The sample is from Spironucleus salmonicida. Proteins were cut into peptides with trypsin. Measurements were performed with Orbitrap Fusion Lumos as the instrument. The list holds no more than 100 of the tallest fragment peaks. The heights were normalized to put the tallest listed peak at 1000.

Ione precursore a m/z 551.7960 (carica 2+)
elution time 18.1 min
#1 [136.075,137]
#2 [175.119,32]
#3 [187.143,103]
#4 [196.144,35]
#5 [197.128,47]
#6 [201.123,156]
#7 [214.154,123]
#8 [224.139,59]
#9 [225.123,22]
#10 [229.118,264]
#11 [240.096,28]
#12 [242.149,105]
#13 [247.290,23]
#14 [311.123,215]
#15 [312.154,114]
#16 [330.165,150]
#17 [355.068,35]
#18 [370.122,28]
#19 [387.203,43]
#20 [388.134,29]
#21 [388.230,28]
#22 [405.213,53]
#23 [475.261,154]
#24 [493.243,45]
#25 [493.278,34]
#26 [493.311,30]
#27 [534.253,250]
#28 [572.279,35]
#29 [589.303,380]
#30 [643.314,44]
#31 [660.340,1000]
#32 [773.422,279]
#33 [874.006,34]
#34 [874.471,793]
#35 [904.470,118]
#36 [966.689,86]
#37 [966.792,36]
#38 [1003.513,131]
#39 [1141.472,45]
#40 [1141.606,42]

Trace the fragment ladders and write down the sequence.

Taking the precursor at m/z 551.7960 with its charge of 2+, we get a neutral mass of 1101.577 Da.

y ladder, read from the C-terminal end, beginning with water plus a proton (19.018):
y1 175.119: +156.101 = R
y3 388.230: +213.111 = a gap that fits G + R, or N + V (order open)
y4 475.261: +87.031 = S
y5 589.303: +114.042 = N
y6 660.340: +71.037 = A
y7 773.422: +113.082 = L/I
y8 874.471: +101.049 = T
y9 1003.513: +129.042 = E
MH+ - last y ion: 99.07 = V

b series read N-terminus first; origin at a proton (1.007):
b2 229.118: +228.111 = a gap that fits D + L/I, or E + V, or M + P (order open)
b3 330.165: +101.047 = T

These singly charged ions give only part of the sequence: VETLANS<gap 213.111>R. Mass does not tell L from I, so L stands for either.

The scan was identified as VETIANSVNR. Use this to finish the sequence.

VN accounts for the 213.111 gap (calc. 213.111).
The whole peptide comes to 1101.578 Da, against 1101.577 measured.

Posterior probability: 0.99
Peak labels:
175.12,y1
201.12,a2
229.12,b2
312.15,b3-H2O
330.17,b3
388.23,y3
475.26,y4
572.28,y5-NH3
589.30,y5
643.31,y6-NH3
660.34,y6
773.42,y7
874.47,y8
1003.51,y9